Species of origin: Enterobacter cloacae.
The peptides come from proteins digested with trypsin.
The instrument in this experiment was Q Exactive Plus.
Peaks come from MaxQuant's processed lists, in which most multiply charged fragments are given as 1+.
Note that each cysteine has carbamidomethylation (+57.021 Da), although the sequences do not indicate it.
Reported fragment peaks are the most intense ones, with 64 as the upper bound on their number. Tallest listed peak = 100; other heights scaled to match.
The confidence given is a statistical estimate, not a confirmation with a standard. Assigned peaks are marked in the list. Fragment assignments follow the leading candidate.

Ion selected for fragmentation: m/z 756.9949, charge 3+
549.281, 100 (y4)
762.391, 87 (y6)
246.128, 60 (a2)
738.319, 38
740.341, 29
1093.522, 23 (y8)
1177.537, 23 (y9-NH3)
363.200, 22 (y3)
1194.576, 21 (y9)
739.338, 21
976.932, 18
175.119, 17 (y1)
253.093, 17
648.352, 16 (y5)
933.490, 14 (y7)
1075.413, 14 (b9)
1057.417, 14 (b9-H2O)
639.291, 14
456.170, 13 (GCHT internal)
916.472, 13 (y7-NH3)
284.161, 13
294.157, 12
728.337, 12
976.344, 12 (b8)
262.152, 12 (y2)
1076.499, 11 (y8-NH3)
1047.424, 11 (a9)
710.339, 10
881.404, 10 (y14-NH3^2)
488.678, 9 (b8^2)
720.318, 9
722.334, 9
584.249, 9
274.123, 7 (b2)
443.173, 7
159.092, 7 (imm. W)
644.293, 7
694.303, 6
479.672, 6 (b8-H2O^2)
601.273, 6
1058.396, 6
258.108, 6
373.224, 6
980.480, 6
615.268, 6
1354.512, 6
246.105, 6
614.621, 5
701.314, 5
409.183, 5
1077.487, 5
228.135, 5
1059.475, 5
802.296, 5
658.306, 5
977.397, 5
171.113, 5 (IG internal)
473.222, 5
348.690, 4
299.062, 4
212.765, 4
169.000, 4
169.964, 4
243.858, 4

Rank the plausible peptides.
- CIGCHTCSVTCK[Carbamyl]NVWTSR: 90%

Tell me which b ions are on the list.
b2, b8 and b9.

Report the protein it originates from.
nitrate reductase (quinone) (narH, A0A144I235), residues 16 to 33.

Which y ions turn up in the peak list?
y1, y2, y3, y4, y5, y6, y7, y8 and y9.